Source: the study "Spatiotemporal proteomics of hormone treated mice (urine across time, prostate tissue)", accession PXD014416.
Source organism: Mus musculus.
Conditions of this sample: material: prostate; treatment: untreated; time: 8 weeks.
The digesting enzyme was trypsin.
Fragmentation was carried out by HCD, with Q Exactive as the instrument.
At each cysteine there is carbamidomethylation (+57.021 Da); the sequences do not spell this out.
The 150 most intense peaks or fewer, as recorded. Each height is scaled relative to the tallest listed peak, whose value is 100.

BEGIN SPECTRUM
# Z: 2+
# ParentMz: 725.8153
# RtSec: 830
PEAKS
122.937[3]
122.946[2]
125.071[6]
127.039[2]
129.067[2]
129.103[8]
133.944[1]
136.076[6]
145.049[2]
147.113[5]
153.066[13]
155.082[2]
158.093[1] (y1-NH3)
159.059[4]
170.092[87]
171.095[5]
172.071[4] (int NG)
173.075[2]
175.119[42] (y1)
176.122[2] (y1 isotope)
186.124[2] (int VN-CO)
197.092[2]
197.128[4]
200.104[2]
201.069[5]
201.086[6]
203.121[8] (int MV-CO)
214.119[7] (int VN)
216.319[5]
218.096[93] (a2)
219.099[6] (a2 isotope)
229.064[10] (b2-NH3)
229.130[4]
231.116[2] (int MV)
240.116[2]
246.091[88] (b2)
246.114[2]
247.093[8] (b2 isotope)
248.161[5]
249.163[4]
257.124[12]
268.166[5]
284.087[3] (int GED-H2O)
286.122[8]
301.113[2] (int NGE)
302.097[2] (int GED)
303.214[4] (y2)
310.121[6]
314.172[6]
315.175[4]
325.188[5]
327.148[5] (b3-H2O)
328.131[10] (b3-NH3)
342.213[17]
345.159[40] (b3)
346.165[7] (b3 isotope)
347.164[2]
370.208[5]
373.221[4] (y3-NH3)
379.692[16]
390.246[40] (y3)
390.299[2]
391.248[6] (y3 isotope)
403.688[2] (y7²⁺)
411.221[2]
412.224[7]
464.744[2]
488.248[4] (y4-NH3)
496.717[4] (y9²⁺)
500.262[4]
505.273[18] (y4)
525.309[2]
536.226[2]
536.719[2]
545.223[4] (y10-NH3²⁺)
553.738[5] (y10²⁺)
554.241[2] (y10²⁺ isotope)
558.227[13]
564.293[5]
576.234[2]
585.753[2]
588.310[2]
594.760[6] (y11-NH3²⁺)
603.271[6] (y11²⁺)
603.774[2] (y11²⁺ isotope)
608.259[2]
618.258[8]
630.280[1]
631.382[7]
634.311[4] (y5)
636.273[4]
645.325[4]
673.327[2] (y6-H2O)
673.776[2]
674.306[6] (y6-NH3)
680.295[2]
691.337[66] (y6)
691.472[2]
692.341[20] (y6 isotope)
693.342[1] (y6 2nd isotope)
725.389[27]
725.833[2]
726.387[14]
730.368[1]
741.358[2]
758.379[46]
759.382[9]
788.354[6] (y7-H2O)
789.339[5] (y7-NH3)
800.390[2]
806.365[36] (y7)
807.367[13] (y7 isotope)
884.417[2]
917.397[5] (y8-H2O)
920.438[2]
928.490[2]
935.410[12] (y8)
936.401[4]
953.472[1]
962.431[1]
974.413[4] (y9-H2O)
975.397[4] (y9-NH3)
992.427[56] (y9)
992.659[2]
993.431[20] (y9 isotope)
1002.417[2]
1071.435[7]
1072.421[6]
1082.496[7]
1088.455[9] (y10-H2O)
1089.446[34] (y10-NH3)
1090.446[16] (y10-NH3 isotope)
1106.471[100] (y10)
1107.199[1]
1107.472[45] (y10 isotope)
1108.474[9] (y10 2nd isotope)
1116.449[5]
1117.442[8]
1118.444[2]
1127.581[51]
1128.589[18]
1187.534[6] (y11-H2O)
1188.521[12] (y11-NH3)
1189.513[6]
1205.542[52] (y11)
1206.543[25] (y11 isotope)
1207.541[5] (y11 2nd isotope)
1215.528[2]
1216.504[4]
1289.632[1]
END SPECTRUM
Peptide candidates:
1. NMVNGEDGEDSKR [0.99]
Error: +0.4 ppm
Backbone bonds with an ion: 11 of 12
Species: Mus musculus
Observed mass: 1449.616 Da